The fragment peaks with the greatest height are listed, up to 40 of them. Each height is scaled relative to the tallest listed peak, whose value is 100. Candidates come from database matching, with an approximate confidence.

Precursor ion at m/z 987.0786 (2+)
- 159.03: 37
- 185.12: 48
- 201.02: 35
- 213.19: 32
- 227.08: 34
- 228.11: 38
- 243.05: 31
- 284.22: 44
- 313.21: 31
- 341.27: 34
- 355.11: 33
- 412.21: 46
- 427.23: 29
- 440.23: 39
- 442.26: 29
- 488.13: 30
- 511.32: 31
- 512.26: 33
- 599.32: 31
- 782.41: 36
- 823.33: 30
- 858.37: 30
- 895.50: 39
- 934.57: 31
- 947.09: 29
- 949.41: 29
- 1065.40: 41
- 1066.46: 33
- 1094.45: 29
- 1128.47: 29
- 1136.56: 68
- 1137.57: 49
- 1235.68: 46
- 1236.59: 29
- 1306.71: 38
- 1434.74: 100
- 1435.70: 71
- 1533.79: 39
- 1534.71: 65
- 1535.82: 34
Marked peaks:
185.12  y1
782.41  y6
895.50  y7
1136.56  y10
1235.68  y11
1306.71  y12
1434.74  y14
1533.79  y15
284.22  b3
341.27  b4
440.23  b5
949.41  y19-H2O 2+
313.21  a4
511.32  a6
1137.57  y10 M+1
1236.59  y11 M+1
1435.70  y14 M+1
Putative peptide: GLLGVVGAAVAAVLSFSLYR[Label:13C(6)15N(4)], almost certain, 99%
Mass error: +2.1 ppm | Bond coverage: 10 of 19 | Protein's organism: Homo sapiens | Measured neutral mass: 1972.143 Da | Stretches of unproven order: G1-L3, G7-A8, A11-V13, S15-Y19

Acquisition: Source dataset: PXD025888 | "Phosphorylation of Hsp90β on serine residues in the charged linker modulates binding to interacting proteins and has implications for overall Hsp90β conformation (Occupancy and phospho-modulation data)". The specimen is from Homo sapiens. Instrument = Orbitrap Fusion. Fragment m/z values are accurate only to about 0.5.